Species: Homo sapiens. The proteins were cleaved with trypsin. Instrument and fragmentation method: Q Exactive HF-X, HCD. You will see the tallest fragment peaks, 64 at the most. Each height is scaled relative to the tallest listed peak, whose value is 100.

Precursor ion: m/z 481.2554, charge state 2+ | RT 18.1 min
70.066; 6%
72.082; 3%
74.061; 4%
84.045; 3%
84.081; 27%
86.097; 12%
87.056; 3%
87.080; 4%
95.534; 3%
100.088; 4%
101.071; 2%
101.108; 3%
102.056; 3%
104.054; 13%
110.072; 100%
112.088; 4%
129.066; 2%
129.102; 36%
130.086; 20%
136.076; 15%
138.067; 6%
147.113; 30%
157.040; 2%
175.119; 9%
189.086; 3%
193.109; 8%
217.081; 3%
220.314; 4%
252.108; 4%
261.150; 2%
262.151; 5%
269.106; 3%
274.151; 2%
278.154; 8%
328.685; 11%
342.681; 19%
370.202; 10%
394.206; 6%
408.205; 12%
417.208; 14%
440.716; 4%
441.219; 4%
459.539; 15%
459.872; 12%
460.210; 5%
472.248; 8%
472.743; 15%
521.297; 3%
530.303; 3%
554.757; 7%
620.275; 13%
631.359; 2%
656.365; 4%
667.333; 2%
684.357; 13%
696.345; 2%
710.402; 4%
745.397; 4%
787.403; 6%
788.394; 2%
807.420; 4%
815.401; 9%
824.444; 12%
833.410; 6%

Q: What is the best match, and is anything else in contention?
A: HNRLYMK
Estimated confidence: 0.99

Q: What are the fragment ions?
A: 147.113: y1+, 278.154: y2+, 441.219: y3+, 710.402: y5+, 824.444: y6+, 252.108: b2+, 408.205: b3+, 521.297: b4+, 261.150: b4++, 684.357: b5+, 342.681: b5++, 815.401: b6+, 129.102: y1-H2O+, 130.086: y1-NH3+, 807.420: y6-NH3+, 667.333: b5-NH3+, 656.365: a5+, 787.403: a6+, 472.248: precursor-H2O++, 472.743: precursor-NH3++, 84.081: imm. K-NH3, 86.097: imm. L/I, 87.056: imm. N, 101.108: imm. K, 104.054: imm. M, 110.072: imm. H, 112.088: imm. R-NH3, 136.076: imm. Y

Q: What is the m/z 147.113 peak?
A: m/z 147.113, ion y1+, the last residue (K), charge 1+.

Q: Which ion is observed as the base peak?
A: Ion imm. H is the peak at m/z 110.072: the immonium ion of histidine.

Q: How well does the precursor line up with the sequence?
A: Compared with the calculated m/z (481.2555), the error amounts to -0.1 ppm.

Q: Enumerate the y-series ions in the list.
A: y1, y2, y3, y5 and y6.